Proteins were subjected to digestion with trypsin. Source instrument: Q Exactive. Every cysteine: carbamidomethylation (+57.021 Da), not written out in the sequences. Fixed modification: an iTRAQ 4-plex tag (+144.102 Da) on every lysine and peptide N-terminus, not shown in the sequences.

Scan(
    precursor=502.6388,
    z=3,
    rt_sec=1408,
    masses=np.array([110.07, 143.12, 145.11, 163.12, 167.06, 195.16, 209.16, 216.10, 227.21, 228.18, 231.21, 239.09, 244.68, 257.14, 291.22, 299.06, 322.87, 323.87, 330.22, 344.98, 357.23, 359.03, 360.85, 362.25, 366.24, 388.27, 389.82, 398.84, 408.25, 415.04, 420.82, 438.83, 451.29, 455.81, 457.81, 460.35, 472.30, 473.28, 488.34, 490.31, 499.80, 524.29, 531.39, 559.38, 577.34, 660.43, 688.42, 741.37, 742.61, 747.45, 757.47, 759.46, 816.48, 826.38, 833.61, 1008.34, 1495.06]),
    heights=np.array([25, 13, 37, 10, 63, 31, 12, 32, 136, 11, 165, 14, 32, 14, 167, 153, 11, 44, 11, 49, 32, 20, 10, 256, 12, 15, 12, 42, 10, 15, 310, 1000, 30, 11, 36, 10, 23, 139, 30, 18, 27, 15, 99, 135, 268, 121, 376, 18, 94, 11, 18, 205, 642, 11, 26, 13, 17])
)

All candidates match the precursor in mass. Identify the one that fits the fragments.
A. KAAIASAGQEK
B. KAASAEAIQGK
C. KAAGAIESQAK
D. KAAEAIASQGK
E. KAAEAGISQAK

E, that is, KAAEAGISQAK. Tally of matched b and y ions: 6 for A, 5 for B, 8 for C, 8 for D and 12 for E.

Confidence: very strong, 99%
Peaks accounted for: 291.22 = y1+; 362.25 = y2+; 490.31 = y3+; 577.34 = y4+; 747.45 = y6+; 209.16 = b1++; 488.34 = b2+; 244.68 = b2++; 559.38 = b3+; 688.42 = b4+; 759.46 = b5+; 816.48 = b6+; 473.28 = y3-NH3+; 499.80 = b8-H2O++; 460.35 = a2+; 531.39 = a3+; 660.43 = a4+; 216.10 = internal-SQ; 145.11 = tag ion